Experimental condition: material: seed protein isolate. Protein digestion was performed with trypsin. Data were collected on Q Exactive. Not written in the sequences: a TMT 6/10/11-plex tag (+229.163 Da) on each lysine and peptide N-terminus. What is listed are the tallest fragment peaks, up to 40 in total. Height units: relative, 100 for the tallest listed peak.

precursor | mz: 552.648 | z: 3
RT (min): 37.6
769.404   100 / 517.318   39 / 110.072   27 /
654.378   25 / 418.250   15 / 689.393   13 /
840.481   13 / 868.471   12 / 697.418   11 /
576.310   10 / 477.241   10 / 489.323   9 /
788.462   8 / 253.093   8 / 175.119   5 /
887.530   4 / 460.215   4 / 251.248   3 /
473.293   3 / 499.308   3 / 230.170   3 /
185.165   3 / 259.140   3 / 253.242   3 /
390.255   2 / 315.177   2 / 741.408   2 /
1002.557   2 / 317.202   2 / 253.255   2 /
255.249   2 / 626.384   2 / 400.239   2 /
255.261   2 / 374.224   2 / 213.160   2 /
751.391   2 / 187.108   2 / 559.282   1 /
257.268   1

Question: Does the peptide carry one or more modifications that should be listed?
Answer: None.

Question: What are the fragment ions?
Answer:
| m/z | ion |
|---|---|
| 769.404 | b5+ |
| 517.318 | b3+ |
| 110.072 | immonium H |
| 654.378 | b4+ |
| 418.250 | b2+ |
| 689.393 | y7+ |
| 840.481 | a6+ |
| 868.471 | b6+ |
| 576.310 | y6+ |
| 477.241 | y5+ |
| 489.323 | a3+ |
| 788.462 | y8+ |
| 253.093 | internal-HD |
| 175.119 | y1+ |
| 887.530 | y9+ |
| 460.215 | y5-NH3+ |
| 499.308 | b3-H2O+ |
| 230.170 | cleaved tag |
| 185.165 | internal-VL-CO |
| 259.140 | y2-NH3+ |
| 390.255 | a2+ |
| 741.408 | b13++ |
| 1002.557 | y10+ |
| 317.202 | b1+ |
| 626.384 | a4+ |
| 400.239 | b2-H2O+ |
| 213.160 | internal-VL |
| 751.391 | b5-H2O+ |
| 559.282 | y6-NH3+ |

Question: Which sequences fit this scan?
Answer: STVHDVVLVGGSTR (prob. 0.99)

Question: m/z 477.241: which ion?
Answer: It is y5+ at m/z 477.241: the last 5 residues (GGSTR), charge 1+.

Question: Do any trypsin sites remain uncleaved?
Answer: No.

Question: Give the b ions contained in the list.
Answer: b1, b2, b3, b4, b5, b6 and b13.